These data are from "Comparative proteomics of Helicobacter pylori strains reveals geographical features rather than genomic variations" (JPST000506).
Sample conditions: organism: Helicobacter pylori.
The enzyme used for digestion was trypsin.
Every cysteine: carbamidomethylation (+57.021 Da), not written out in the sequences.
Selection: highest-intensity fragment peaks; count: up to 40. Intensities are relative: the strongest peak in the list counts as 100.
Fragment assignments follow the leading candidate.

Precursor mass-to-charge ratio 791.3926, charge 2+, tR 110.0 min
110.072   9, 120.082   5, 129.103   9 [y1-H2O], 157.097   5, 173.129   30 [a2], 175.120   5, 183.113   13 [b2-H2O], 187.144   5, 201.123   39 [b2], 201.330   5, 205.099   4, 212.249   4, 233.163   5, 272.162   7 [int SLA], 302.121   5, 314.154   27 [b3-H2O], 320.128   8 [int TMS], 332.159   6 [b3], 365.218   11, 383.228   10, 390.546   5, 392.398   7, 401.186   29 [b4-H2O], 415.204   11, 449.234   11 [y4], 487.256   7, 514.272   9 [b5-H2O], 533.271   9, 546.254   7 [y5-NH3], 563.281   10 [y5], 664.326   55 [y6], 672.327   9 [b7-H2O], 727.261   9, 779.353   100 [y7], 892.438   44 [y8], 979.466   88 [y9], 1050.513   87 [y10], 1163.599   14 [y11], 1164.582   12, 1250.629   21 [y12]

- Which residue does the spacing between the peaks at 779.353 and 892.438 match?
  The gap amounts to 113.085; the matching residue is leucine or isoleucine (L/I) at residue mass 113.084.

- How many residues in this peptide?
  The peptide is 15 residues long.

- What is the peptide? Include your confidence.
  VTMSLASIN[+0.9840]TNSNTK
Posterior probability: 99%
Other candidates: none

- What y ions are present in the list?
  y4, y5, y6, y7, y8, y9, y10, y11 and y12.

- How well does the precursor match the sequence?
  -0.6 ppm, based on a calculated m/z of 791.3931.

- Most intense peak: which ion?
  Identity of m/z 779.353: y7 - the last 7 residues (NTNSNTK), charge 1+.

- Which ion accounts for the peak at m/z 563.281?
  Assignment for m/z 563.281: y5, i.e. the last 5 residues (NSNTK), charge 1+.